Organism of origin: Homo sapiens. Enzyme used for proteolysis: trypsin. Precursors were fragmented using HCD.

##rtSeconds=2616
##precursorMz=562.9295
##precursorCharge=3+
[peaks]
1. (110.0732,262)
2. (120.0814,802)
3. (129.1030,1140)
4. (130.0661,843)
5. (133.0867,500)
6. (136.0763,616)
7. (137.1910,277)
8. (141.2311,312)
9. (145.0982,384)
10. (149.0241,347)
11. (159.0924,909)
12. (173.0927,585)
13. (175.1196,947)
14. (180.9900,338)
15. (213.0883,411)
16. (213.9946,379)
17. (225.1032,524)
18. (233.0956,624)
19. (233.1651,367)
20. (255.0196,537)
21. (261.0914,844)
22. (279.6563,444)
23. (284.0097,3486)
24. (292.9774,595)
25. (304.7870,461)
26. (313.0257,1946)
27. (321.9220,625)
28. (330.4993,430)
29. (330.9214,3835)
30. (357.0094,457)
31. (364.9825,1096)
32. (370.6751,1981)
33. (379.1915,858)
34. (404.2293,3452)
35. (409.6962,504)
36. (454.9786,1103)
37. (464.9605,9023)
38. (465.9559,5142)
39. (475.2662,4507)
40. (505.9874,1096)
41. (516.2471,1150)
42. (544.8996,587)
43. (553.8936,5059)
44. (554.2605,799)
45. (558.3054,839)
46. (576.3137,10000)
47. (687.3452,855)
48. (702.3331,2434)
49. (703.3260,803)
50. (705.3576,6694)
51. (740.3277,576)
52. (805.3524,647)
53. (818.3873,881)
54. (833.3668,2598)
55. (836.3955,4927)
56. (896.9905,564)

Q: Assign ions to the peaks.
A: 175.1196 is y1+ +R, 404.2293 is y3+ +TQ, 475.2662 is y4+ +A, 576.3137 is y5+ +T, 705.3576 is y6+ +E, 836.3955 is y7+ +M, 558.3054 is y5-H2O+, 279.6563 is y5-H2O++, 687.3452 is y6-H2O+, 818.3873 is y7-H2O+, 409.6962 is y7-H2O++, 516.2471 is b4-H2O+, 702.3331 is b5-H2O+, 833.3668 is b6-H2O+, 145.0982 is internal TA-CO, 173.0927 is internal TA, 233.0956 is internal ME-CO, 261.0914 is internal ME, 120.0814 is imm F, 159.0924 is imm W

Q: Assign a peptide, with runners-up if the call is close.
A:
  EEKFWMMETATQR	confident, 99%

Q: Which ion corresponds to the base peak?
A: m/z: 576.3137 | Ion: y5+ | Description: the last 5 residues (TATQR), charge 1+

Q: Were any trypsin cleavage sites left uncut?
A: 1, located after K3.

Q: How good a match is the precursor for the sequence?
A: Referenced to the computed m/z of 562.9253, the error is +7.4 ppm.